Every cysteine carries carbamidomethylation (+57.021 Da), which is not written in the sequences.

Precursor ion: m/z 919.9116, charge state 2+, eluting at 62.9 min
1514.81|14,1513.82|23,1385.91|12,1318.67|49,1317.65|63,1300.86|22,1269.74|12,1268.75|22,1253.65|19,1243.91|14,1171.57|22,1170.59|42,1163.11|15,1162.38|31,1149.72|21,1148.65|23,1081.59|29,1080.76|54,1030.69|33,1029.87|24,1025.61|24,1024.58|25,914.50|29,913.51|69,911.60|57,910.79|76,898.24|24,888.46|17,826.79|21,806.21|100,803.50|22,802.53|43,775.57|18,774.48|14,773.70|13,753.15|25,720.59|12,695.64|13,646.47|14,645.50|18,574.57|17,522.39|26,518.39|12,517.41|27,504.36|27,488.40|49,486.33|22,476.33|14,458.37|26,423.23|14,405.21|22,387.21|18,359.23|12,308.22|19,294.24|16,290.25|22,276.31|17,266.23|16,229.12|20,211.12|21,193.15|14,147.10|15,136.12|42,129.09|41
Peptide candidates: {"(+42.01)-EGPPVFEQPEM(+15.99)TYEK": 0.45}
Peak identities: y1-H2O at 129.09, imm(Y) at 136.12, y1 at 147.10, b2-H2O at 211.12, b2 at 229.12, y2 at 276.31, b3-H2O at 308.22, b4-H2O at 405.21, b4 at 423.23, b5-H2O at 504.36, b5 at 522.39, y13²⁺ at 806.21, parent-H2O²⁺ at 910.79, y7 at 913.51, y7 iso1 at 914.50, y8-NH3 at 1024.58, y9 at 1170.59, y9 iso1 at 1171.57, y10 at 1317.65, y10 iso1 at 1318.67, y12 at 1513.82, y12 iso1 at 1514.81

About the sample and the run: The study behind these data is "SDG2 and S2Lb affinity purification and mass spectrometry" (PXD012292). The sample originates from Arabidopsis thaliana. The sample: material: seedlings; time: 10 days old. The proteins were cleaved with trypsin. Recorded on Orbitrap Fusion. Fragment m/z values are accurate only to about 0.5.